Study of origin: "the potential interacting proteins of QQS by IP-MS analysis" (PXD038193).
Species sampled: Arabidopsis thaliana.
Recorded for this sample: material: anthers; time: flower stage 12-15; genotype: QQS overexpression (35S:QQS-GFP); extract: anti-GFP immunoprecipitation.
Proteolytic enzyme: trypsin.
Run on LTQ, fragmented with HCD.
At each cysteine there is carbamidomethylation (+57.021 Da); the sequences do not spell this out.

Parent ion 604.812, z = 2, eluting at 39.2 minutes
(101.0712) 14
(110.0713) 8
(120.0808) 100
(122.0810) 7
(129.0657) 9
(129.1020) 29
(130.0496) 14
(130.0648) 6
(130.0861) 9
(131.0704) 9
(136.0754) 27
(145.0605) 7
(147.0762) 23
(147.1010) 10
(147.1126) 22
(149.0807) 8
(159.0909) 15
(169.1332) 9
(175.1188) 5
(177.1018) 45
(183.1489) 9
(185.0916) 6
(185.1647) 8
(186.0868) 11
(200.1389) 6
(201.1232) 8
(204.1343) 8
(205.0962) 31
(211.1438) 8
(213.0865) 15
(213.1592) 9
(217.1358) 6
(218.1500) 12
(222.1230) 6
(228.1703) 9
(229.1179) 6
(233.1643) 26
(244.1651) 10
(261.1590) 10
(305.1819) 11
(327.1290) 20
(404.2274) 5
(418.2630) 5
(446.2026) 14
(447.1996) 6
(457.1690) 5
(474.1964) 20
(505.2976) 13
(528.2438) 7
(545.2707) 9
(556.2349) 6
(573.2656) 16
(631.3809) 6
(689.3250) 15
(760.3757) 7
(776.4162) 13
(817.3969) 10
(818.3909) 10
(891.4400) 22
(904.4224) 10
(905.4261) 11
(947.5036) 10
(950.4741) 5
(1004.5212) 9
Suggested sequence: GFLDGDVSLTGK - 0.99
Formula: C53H85N13O19
Cleavages seen: 8 of 11
Measured neutral mass: 1207.609 Da
Peaks accounted for:
147.1126: y_1
204.1343: y_2
305.1819: y_3
418.2630: y_4
505.2976: y_5
776.4162: y_8
891.4400: y_9
1004.5212: y_10
205.0962: b_2
129.1020: y_1-H2O
130.0861: y_1-NH3
177.1018: a_2
120.0808: imm F